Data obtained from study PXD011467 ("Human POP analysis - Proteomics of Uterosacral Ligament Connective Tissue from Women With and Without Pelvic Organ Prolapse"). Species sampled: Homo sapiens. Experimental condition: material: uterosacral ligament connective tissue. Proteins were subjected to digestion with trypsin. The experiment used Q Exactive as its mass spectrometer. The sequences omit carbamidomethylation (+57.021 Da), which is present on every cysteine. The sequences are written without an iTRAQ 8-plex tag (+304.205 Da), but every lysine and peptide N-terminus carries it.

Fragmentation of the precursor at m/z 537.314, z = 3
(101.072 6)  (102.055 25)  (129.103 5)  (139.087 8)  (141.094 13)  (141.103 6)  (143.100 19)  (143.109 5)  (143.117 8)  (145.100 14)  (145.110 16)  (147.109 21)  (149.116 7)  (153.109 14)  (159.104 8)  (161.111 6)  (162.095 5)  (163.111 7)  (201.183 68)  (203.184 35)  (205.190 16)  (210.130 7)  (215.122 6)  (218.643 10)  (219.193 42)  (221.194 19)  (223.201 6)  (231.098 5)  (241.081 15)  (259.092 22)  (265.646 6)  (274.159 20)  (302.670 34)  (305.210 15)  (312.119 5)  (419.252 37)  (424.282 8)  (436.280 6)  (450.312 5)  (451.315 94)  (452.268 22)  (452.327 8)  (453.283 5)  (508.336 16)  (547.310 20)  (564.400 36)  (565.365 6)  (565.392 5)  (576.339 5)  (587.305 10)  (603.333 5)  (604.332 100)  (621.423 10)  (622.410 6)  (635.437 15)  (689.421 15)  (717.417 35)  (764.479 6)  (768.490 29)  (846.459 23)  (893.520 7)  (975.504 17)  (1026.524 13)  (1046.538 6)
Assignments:
451.32 → y1
564.40 → y2
635.44 → y3
764.48 → y4
893.52 → y5
419.25 → b1
547.31 → b2
604.33 → b3
717.42 → b4
846.46 → b5
975.50 → b6
1046.54 → b7
587.31 → b3-NH3
576.34 → a3
689.42 → a4
101.07 → immonium Q
102.06 → immonium E
305.21 → whole tag
Peptide: NQGIEEALK (0.99)
Modifications: only the fixed ones
Elemental formula: C56[13C]14H120N18[15N]2O22
Monoisotopic mass: 1608.9296 Da
Intensity explained: 43%
Backbone bonds with an ion: 8 of 8
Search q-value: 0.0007
Neutral mass: 1608.920 Da
Residues the ladder does not order: none